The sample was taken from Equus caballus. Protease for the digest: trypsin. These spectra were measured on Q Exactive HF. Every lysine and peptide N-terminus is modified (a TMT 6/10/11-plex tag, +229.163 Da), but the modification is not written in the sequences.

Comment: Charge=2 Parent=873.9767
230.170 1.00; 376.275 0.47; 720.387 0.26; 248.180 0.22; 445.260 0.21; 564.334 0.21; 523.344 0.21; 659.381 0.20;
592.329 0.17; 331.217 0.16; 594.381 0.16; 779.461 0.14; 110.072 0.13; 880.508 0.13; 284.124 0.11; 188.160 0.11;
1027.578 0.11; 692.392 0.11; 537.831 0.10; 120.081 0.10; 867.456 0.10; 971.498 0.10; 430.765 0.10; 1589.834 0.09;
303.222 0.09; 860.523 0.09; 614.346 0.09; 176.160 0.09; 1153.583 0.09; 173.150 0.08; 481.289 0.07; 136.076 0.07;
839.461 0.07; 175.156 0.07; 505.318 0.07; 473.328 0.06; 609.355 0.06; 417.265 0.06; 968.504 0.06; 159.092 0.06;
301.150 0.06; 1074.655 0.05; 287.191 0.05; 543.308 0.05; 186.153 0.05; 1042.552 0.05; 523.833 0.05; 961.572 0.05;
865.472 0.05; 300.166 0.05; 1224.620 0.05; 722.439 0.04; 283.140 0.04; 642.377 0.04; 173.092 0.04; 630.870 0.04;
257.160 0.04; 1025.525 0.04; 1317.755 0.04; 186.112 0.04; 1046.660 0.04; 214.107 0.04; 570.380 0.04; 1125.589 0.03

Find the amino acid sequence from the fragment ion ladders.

From precursor m/z 873.9767 and charge 2+, the neutral mass comes to 1745.939 Da.

y series, read from the C-terminus, starting from water plus a proton (19.018):
y1 376.275: +357.257 = K(+229.16)
y2 523.344: +147.069 = F
y3 594.381: +71.037 = A
y4 722.439: +128.058 = Q
y5 779.461: +57.022 = G
y6 880.508: +101.047 = T
y7 1027.578: +147.070 = F
The last y ion falls 719.37 short of MH+, which corresponds to a gap (residues unknown)

b series from the N-terminal end, starting value H+ (1.007):
b1 331.217: +330.210 = T with the terminal +229.16
b2 445.260: +114.043 = N
b3 592.329: +147.069 = F
b4 720.387: +128.058 = Q
b5 867.456: +147.069 = F
b6 968.504: +101.048 = T
b7 1025.525: +57.021 = G
b8 1153.583: +128.058 = Q
b9 1224.620: +71.037 = A
Interval from the last b ion to the full peptide (MH+ less H2O): 504.32 = a gap that could be F + K(+229.16)

The sequence assigned to this spectrum is TNFQFTGQAFK, and its computed mass is 1745.951 Da.

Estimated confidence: 99%
Ions assigned: imm F (120.081), whole tag (230.170), a1 (303.222), b1 (331.217), y1 (376.275), a2 (417.265), b2 (445.260), y2 (523.344), a3 (564.334), b3 (592.329), y3 (594.381), a4 (692.392), b4 (720.387), y4 (722.439), y5 (779.461), a5 (839.461), precursor-NH3^2 (865.472), b5 (867.456), y6 (880.508), b6 (968.504), b7 (1025.525), y7 (1027.578), a8 (1125.589), b8 (1153.583), b9 (1224.620)